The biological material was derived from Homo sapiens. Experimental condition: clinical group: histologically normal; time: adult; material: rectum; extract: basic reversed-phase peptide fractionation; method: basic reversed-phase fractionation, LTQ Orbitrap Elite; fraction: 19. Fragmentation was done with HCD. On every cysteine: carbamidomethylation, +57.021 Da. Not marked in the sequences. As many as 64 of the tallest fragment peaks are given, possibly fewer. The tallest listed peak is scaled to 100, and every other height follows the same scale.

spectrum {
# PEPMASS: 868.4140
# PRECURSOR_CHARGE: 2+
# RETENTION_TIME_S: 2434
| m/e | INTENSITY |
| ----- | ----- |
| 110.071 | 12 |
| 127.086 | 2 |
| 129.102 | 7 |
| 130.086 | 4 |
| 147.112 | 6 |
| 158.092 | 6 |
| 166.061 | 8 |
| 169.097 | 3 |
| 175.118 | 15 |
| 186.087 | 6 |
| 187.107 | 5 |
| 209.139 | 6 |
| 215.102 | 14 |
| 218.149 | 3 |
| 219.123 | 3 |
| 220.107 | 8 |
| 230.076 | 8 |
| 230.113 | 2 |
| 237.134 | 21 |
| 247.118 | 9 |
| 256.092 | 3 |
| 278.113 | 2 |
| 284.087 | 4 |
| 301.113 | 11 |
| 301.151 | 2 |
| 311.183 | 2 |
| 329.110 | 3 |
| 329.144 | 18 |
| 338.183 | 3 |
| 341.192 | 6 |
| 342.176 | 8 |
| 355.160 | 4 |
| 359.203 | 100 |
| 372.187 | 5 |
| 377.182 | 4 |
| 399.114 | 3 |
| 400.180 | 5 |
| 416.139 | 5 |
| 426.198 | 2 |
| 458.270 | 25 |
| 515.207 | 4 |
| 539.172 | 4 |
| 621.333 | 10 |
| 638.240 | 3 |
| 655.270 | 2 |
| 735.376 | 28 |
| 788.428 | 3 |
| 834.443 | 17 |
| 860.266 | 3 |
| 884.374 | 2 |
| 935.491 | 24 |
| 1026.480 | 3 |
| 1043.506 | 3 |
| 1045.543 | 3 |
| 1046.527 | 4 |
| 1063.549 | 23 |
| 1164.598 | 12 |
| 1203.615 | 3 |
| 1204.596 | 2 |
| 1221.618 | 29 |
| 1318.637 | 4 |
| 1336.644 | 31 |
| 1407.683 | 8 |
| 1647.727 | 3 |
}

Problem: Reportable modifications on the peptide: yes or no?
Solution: No, nothing to report.

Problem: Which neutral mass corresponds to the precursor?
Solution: By the relation M = (m/z − 1.00728) × 2, M is 1734.813 Da.

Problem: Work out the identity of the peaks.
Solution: 158.092 [y1-NH3], 175.118 [y1], 186.087 [NA internal], 187.107 [a2], 215.102 [b2], 230.076 [DN internal], 230.113 [TQ internal], 278.113 [NY internal], 301.113 [DNA internal], 301.151 [a3], 329.144 [b3], 341.192 [y3-H2O], 342.176 [y3-NH3], 359.203 [y3], 372.187 [a4], 377.182 [VNY internal], 400.180 [b4], 416.139 [DNAD internal], 458.270 [y4], 515.207 [b5], 621.333 [y5], 655.270 [b7-H2O], 735.376 [y6], 834.443 [y7], 884.374 [b9-H2O], 935.491 [y8], 1045.543 [y9-H2O], 1046.527 [y9-NH3], 1063.549 [y9], 1164.598 [y10], 1203.615 [y11-H2O], 1204.596 [y11-NH3], 1221.618 [y11], 1318.637 [y12-H2O], 1336.644 [y12], 1407.683 [y13]

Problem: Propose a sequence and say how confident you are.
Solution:
  VDNADGTQTVNYVPSR (confidence 99%)